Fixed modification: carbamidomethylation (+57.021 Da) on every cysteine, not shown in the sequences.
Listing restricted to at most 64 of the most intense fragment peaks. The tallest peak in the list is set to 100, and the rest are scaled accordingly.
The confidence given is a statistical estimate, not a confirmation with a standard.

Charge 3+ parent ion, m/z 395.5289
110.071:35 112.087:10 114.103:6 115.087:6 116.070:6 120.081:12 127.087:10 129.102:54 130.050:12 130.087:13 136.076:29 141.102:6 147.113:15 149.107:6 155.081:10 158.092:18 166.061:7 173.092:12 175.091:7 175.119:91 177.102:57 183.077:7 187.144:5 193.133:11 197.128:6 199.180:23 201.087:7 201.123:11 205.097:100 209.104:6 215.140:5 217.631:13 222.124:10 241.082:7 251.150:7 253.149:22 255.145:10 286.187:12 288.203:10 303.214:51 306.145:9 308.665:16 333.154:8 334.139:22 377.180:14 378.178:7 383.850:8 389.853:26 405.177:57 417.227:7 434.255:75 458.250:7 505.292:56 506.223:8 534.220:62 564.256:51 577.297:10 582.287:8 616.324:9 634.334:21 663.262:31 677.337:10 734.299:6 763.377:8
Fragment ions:
- y1, 175.119
- y2, 303.214
- y3, 434.255
- y3 2+, 217.631
- y4, 505.292
- y4 2+, 253.149
- y5, 634.334
- y6, 763.377
- y1-NH3, 158.092
- y2-NH3, 286.187
- y3-NH3, 417.227
- y5-H2O, 616.324
- y5-H2O 2+, 308.665
- b3-H2O, 333.154
- b3-NH3, 334.139
- b4-NH3, 405.177
- b5-NH3, 534.220
- b6-NH3, 663.262
- b7-NH3, 734.299
- prec-NH3 3+, 389.853
- internal AE-CO, 173.092
- internal AE-H2O, 183.077
- internal AE, 201.087
- imm R-NH3, 112.087
What it could be:
#1 KAEAEEAMKR and a sodium ion in place of a proton (+21.982 Da), position not fixed by the fragments (confidence 90%)
From protein: Laminin subunit gamma-2 (LAMC2, Q13753)
Location: 966-975

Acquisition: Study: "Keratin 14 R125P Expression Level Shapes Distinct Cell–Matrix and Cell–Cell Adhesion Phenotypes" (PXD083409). Species sampled: Homo sapiens. Conditions of this sample: material: integrin adhesion complexes from keratinocytes; time: 72 h culture; extract: DTBP-crosslinked integrin adhesion complex isolation, in-gel trypsin digestion. The enzyme used for digestion was trypsin. Tandem mass spectra were obtained on Q Exactive HF.